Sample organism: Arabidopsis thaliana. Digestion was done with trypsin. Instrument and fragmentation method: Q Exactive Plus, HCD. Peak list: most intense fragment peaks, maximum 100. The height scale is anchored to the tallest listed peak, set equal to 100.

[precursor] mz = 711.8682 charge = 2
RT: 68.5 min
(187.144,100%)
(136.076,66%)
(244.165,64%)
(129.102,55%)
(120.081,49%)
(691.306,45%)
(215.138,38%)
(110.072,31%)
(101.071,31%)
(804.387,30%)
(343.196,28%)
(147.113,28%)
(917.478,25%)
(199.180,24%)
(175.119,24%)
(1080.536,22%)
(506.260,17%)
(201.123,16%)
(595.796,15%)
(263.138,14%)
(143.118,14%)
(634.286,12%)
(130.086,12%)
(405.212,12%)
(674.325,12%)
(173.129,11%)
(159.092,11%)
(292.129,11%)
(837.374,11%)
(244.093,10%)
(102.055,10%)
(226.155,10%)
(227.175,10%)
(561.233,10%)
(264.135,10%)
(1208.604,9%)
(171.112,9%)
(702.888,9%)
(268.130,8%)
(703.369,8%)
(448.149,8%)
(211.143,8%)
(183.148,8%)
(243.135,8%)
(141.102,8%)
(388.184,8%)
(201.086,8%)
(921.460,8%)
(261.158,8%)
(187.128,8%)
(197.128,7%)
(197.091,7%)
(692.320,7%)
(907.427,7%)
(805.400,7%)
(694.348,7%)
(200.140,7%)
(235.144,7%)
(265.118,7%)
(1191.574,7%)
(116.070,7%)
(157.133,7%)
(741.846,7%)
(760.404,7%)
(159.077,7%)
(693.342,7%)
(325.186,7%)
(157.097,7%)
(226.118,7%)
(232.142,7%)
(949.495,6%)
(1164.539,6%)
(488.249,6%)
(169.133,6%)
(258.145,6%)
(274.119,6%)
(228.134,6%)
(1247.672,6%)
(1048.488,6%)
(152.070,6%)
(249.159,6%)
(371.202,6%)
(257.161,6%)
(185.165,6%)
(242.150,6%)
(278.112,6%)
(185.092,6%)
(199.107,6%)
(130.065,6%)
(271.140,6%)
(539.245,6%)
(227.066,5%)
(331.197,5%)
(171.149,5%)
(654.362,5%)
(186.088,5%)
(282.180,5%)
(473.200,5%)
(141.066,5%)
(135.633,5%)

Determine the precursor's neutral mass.
Subtract 1.00728 from the m/z and multiply the result by 2: 1421.722 Da.

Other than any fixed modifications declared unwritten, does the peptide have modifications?
No, there is none to report.

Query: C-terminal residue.
Lysine (K).

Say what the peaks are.
147.113 → y1 +K
244.165 → y2 +P
634.286 → y6
691.306 → y7 +G
804.387 → y8 +I
917.478 → y9 +L
1080.536 → y10 +Y
1208.604 → y11 +Q
215.138 → b2 +TI
343.196 → b3 +Q
506.260 → b4 +Y
129.102 → y1-H2O
130.086 → y1-NH3
226.155 → y2-H2O
1191.574 → y11-NH3
595.796 → y11-H2O^2
197.128 → b2-H2O
325.186 → b3-H2O
488.249 → b4-H2O
187.144 → a2
143.118 → int. IG-CO
171.112 → int. IG
199.180 → int. LI-CO
227.175 → int. LI
242.150 → int. IQ
258.145 → int. IGS
264.135 → int. QY-CO
292.129 → int. QY
405.212 → int. IQY
101.071 → imm(Q)
136.076 → imm(Y)

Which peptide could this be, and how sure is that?
TIQYLIGSGMDPK
Posterior probability: 0.99

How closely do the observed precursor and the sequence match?
Since the calculated m/z is 711.8685, the error works out to -0.4 ppm.

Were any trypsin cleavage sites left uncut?
Missed sites: 0.

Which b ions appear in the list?
b2, b3 and b4.